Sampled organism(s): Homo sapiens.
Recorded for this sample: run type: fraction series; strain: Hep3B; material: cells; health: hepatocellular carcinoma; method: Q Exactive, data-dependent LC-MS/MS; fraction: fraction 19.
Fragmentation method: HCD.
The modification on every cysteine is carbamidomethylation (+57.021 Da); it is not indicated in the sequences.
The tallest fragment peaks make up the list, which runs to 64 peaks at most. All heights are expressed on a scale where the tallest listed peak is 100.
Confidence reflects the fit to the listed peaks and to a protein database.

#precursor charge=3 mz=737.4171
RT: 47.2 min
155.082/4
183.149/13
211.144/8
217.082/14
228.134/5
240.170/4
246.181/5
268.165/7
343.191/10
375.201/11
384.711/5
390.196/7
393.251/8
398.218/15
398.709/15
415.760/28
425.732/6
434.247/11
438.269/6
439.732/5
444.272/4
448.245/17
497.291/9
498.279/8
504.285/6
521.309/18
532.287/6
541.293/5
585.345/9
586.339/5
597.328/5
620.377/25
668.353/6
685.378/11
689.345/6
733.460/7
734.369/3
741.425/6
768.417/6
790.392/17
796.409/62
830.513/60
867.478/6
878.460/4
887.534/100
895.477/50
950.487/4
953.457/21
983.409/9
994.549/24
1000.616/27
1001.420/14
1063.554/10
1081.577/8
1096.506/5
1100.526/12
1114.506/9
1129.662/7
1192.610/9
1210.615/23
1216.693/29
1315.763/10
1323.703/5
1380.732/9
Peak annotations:
m/z 155.082: int. GP
m/z 183.149: int. PI-CO
m/z 211.144: int. PI
m/z 217.082: int. SE
m/z 228.134: int. QV
m/z 246.181: y2
m/z 268.165: int. LGP
m/z 375.201: int. VQF
m/z 390.196: b7-NH3²⁺
m/z 393.251: y3
m/z 398.218: b3
m/z 398.709: b7²⁺
m/z 415.760: y7²⁺
m/z 438.269: int. PIVQ
m/z 439.732: b8-NH3²⁺
m/z 444.272: y8²⁺
m/z 448.245: b8²⁺
m/z 497.291: b4
m/z 504.285: y4-NH3
m/z 521.309: y4
m/z 532.287: b10-H2O²⁺
m/z 541.293: b10²⁺
m/z 620.377: y5
m/z 668.353: b6
m/z 733.460: y6
m/z 768.417: a7
m/z 796.409: b7
m/z 830.513: y7
m/z 867.478: a8
m/z 887.534: y8
m/z 895.477: b8
m/z 994.549: b9
m/z 1000.616: y9
m/z 1081.577: b10
m/z 1129.662: y10
m/z 1192.610: b11-H2O
m/z 1210.615: b11
m/z 1216.693: y11
m/z 1315.763: y12
m/z 1323.703: b12
m/z 1380.732: b13
Peptide candidates:
1) FIHVGNQVVSELGPIVQFVK: 99%
Modified residues: none; Mass error: +1.6 ppm; Matched intensity: 78%; Cleavages seen: 15 of 19; Protein match: Metaxin-2 (MTX2, O75431); Residues: 74-93; Protein's organism: Homo sapiens; Residues the ladder does not order: F1-H3, G5-N6, V19-K20